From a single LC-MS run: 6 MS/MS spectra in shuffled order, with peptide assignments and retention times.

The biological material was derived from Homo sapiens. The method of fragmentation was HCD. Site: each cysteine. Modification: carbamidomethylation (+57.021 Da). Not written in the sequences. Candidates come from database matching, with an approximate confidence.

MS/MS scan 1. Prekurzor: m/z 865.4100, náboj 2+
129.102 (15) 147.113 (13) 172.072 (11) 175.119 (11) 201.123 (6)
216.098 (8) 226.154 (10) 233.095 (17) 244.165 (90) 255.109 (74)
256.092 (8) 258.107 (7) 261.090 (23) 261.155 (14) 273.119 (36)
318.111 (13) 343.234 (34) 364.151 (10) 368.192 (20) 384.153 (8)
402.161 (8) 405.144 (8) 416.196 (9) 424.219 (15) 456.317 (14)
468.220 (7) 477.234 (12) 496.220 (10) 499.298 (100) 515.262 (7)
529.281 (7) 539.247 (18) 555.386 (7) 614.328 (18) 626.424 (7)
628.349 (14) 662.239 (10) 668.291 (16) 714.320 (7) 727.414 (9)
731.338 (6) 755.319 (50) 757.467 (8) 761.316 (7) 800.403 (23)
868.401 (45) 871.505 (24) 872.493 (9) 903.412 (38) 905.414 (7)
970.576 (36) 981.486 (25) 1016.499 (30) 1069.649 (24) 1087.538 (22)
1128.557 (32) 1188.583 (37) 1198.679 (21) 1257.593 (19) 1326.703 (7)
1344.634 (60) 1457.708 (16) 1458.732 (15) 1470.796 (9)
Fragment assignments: 147.113 -> y1+ +K; 261.155 -> y2+ +N; 424.219 -> y3+ +Y; 539.247 -> y4+ +D; 668.291 -> y5+ +E; 755.319 -> y6+ +S; 868.401 -> y7+ +L; 981.486 -> y8+ +I; 1128.557 -> y9+ +F; 1257.593 -> y10+ +E; 1344.634 -> y11+ +S; 1457.708 -> y12+ +I; 172.072 -> b2+ +NG; 273.119 -> b3+ +T; 129.102 -> y1-H2O+; 255.109 -> b3-H2O+; 256.092 -> b3-NH3+; 368.192 -> b4-H2O+; 731.338 -> b7-H2O+; 364.151 -> int. SEF; 477.234 -> int. ISEF
Match: NGTISEFILSEDYNK 90%
Apparently also in the isolation window: MEGSQEVVNMAVIVPK (2+), giving 244.165 -> y2+; 261.090 -> b2+; 318.111 -> b3+; 343.234 -> y3+; 405.144 -> b4+; 456.317 -> y4+; 555.386 -> y5+; 626.424 -> y6+; 757.467 -> y7+; 761.316 -> b7+; 871.505 -> y8+; 970.576 -> y9+; 1069.649 -> y10+; 1198.679 -> y11+; 1470.796 -> y14+
Elution time: 48.4 minutes

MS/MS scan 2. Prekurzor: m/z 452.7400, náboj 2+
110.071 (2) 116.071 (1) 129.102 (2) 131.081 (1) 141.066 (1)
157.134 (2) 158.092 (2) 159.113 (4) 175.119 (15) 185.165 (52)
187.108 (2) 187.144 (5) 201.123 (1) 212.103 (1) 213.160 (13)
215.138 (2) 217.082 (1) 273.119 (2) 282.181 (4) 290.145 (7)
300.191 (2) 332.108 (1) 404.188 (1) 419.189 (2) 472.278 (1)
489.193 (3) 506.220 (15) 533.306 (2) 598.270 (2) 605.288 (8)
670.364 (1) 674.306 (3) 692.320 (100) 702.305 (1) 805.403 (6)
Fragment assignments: 175.119 -> y1+ +R; 290.145 -> y2+ +D; 419.189 -> y3+ +E; 506.220 -> y4+ +S; 605.288 -> y5+ +V; 692.320 -> y6+ +S; 805.403 -> y7+ +I; 213.160 -> b2+ +VI; 300.191 -> b3+ +S; 158.092 -> y1-NH3+; 273.119 -> y2-NH3+; 489.193 -> y4-NH3+; 674.306 -> y6-H2O+; 282.181 -> b3-H2O+; 185.165 -> a2+; 159.113 -> int. SV-CO; 187.108 -> int. SV; 201.123 -> int. IS; 217.082 -> int. SE; 332.108 -> int. SED
Match: VISVSEDR 99%
Elution time: 28.3 minutes

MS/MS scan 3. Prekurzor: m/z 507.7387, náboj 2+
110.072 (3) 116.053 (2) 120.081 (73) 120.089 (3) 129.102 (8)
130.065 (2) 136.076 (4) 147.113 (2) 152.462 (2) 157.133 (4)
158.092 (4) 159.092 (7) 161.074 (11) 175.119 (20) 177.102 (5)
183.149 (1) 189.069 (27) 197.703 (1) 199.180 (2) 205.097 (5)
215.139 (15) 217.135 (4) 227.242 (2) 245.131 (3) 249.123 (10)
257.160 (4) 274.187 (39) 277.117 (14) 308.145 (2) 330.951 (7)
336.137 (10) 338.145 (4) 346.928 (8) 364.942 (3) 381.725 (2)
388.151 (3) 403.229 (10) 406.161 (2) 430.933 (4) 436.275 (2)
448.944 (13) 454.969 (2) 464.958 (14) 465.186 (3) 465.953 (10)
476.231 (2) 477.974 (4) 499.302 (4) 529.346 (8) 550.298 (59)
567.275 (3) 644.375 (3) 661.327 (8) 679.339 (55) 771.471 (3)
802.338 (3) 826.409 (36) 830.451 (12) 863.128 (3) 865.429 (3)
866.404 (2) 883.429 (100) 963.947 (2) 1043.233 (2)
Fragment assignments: 175.119 -> y1+ +R; 274.187 -> y2+ +V; 403.229 -> y3+ +E; 550.298 -> y4+ +F; 679.339 -> y5+ +E; 826.409 -> y6+ +F; 883.429 -> y7+ +G; 189.069 -> b2+ +MG; 336.137 -> b3+ +F; 158.092 -> y1-NH3+; 257.160 -> y2-NH3+; 661.327 -> y5-H2O+; 866.404 -> y7-NH3+; 161.074 -> a2+; 308.145 -> a3+; 177.102 -> int. GF-CO; 205.097 -> int. GF; 249.123 -> int. FE-CO; 277.117 -> int. FE; 388.151 -> int. EFE-H2O; 406.161 -> int. EFE; 120.081 -> imm. F
Match: MGFEFEVR 99%
Elution time: 52.2 minutes

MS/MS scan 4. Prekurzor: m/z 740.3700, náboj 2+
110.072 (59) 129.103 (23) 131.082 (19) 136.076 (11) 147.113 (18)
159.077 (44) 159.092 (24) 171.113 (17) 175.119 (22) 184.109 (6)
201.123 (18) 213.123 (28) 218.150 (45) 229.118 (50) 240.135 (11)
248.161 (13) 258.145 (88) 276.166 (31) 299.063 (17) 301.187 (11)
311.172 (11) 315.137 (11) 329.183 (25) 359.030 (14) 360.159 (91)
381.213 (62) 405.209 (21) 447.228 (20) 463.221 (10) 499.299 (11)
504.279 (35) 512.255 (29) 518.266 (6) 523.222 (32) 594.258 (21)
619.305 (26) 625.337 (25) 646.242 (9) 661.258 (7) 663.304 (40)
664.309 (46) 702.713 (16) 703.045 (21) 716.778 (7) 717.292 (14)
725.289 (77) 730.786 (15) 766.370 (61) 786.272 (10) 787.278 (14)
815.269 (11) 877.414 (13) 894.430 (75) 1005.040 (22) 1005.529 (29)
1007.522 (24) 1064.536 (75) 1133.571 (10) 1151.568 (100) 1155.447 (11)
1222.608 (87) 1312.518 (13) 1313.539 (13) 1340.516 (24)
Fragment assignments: 175.119 -> y1+ +R; 276.166 -> y2+ +T; 405.209 -> y3+ +E; 504.279 -> y4+ +V; 619.305 -> y5+ +D; 766.370 -> y6+ +F; 894.430 -> y7+ +Q; 1007.522 -> y8+ +L; 1064.536 -> y9+ +G; 1151.568 -> y10+ +S; 1222.608 -> y11+ +A; 159.077 -> b2+ +SA; 258.145 -> b3+ +V; 329.183 -> b4+ +A; 240.135 -> b3-H2O+; 311.172 -> b4-H2O+; 131.082 -> a2+; 301.187 -> a4+; 171.113 -> int. AV; 201.123 -> int. VE-CO; 229.118 -> int. VE
Match: SAVASGLQFDVETR 90%
Elution time: 41.8 minutes

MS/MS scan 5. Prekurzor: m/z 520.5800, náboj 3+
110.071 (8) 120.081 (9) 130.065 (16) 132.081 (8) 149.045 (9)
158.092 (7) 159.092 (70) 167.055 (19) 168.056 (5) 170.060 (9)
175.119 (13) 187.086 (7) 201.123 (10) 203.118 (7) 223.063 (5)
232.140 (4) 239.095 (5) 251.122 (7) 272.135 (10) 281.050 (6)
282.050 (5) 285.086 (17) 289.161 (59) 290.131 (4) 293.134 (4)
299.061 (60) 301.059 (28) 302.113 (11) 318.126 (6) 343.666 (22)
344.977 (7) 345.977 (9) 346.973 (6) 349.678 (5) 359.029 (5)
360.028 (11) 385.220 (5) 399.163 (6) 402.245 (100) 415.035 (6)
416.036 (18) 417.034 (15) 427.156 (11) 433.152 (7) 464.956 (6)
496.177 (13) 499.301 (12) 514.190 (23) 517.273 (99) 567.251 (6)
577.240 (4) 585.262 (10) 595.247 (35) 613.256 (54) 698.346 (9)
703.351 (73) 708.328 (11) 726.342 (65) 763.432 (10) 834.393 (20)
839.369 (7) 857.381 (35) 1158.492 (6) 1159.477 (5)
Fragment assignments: 175.119 -> y1+ +R; 232.140 -> y2+ +G; 289.161 -> y3+ +G; 402.245 -> y4+ +I; 517.273 -> y5+ +D; 703.351 -> y6+ +W; 834.393 -> y7+ +M; 427.156 -> b4+; 514.190 -> b5+ +S; 613.256 -> b6+ +V; 726.342 -> b7+ +I; 857.381 -> b8+ +M; 1158.492 -> b10+ +WD; 158.092 -> y1-NH3+; 272.135 -> y3-NH3+; 385.220 -> y4-NH3+; 343.666 -> y6-NH3++; 496.177 -> b5-H2O+; 595.247 -> b6-H2O+; 708.328 -> b7-H2O+; 839.369 -> b8-H2O+; 399.163 -> a4+; 585.262 -> a6+; 698.346 -> a7+; 290.131 -> int. MW-CO; 302.113 -> int. WD; 318.126 -> int. MW; 433.152 -> int. MWD; 110.071 -> imm. H; 159.092 -> imm. W
Match: SSDHSVIMWDIGGR 99%
Elution time: 45.0 minutes

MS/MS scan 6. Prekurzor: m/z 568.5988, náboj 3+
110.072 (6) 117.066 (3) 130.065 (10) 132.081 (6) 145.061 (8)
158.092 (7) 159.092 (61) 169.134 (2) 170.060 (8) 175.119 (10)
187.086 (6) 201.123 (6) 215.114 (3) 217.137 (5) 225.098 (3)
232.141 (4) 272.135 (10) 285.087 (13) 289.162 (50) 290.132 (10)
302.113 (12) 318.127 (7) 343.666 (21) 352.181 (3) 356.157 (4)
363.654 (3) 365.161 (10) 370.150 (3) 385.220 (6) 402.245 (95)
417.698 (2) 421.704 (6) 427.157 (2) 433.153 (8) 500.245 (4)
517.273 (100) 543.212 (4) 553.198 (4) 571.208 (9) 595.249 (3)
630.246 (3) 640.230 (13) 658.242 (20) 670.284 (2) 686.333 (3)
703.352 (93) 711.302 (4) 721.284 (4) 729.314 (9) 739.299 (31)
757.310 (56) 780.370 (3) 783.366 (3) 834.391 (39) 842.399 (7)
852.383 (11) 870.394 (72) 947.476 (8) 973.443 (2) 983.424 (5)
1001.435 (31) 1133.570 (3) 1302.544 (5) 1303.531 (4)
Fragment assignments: 175.119 -> y1+ +R; 232.141 -> y2+ +G; 289.162 -> y3+ +G; 402.245 -> y4+ +I; 517.273 -> y5+ +D; 703.352 -> y6+ +W; 352.181 -> y6++; 834.391 -> y7+ +M; 417.698 -> y7++; 947.476 -> y8+ +I; 1133.570 -> y10+ +SV; 780.370 -> y14++; 145.061 -> b2+ +SG; 571.208 -> b6+; 658.242 -> b7+ +S; 757.310 -> b8+ +V; 870.394 -> b9+ +I; 1001.435 -> b10+ +M; 1302.544 -> b12+ +WD; 158.092 -> y1-NH3+; 215.114 -> y2-NH3+; 272.135 -> y3-NH3+; 385.220 -> y4-NH3+; 500.245 -> y5-NH3+; 343.666 -> y6-NH3++; 553.198 -> b6-H2O+; 640.230 -> b7-H2O+; 739.299 -> b8-H2O+; 370.150 -> b8-H2O++; 852.383 -> b9-H2O+; 983.424 -> b10-H2O+; 117.066 -> a2+; 543.212 -> a6+; 630.246 -> a7+; 729.314 -> a8+; 842.399 -> a9+; 973.443 -> a10+; 225.098 -> int. HS; 290.132 -> int. MW-CO; 302.113 -> int. WD; 318.127 -> int. MW; 427.157 -> int. SSDH; 433.153 -> int. MWD; 110.072 -> imm. H; 159.092 -> imm. W
Match: SGSSDHSVIMWDIGGR 99%
Elution time: 44.8 minutes